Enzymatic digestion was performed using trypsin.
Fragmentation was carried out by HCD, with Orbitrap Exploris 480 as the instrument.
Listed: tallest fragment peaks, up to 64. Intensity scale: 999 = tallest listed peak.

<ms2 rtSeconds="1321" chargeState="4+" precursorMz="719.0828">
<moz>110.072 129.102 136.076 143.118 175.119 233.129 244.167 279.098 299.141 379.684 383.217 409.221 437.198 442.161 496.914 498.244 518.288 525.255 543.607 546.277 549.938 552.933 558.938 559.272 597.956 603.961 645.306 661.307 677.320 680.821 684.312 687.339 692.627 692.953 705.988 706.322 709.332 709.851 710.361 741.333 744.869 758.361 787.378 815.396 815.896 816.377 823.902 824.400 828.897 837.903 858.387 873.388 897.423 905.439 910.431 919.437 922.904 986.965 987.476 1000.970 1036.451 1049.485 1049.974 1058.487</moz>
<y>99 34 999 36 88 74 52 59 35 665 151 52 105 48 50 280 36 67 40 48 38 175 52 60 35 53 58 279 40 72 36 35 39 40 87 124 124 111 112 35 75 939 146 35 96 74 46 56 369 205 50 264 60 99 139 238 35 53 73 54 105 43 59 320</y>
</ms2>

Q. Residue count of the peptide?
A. 25 residues long.

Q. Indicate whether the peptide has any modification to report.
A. No, none to report.

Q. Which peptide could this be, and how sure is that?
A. GLTHHMFGRDHAGVGTYYDPYDAHR (0.99)

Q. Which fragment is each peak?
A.
y1	175.119
y3	383.217
y4	498.244
y5	661.307
y6	758.361
y6++	379.684
y7	873.388
y7++	437.198
y8	1036.451
b4	409.221
b5	546.277
b6	677.320
b11++	645.306
b12++	680.821
b13++	709.332
b15++	787.378
b15+++	525.255
b16++	837.903
b16+++	558.938
b17++	919.437
b18++	1000.970
b19++	1058.487
b19+++	705.988
y6-NH3	741.333
b16-H2O++	828.897
b17-H2O++	910.431
b19-NH3++	1049.974
a2	143.118
a3	244.167
a5	518.288
internal YD	279.098
internal YYD	442.161
H immonium	110.072
Y immonium	136.076
b16+++ iso1	559.272
b19+++ iso1	706.322